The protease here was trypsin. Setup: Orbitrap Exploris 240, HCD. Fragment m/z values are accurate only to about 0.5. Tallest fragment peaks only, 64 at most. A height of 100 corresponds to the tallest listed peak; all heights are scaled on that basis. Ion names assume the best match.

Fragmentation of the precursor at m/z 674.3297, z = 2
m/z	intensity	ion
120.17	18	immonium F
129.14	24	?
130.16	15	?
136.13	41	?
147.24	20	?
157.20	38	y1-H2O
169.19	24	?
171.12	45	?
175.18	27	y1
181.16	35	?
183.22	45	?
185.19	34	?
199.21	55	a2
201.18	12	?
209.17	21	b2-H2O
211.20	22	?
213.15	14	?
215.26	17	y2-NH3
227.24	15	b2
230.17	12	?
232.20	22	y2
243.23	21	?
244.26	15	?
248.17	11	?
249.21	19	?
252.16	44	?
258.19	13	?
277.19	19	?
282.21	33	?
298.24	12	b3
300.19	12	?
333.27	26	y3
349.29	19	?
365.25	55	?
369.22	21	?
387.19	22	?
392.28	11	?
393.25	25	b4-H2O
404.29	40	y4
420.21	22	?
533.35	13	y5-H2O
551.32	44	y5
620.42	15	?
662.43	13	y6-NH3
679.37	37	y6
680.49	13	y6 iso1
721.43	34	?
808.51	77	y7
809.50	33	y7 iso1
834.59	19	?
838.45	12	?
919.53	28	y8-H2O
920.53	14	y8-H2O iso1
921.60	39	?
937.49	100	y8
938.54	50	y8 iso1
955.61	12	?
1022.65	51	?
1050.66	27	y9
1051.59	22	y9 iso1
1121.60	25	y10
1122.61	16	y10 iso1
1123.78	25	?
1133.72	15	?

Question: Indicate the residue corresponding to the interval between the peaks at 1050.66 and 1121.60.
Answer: The gap amounts to 70.94; the matching residue is alanine (A) at residue mass 71.04.

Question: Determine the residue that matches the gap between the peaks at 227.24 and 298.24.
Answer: Spacing 71.00 -> alanine (A), residue mass 71.04.

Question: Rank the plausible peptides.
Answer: EPALEEQFATGR
Confidence: 99%

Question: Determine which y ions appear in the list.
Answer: y1, y2, y3, y4, y5, y6, y7, y8, y9 and y10.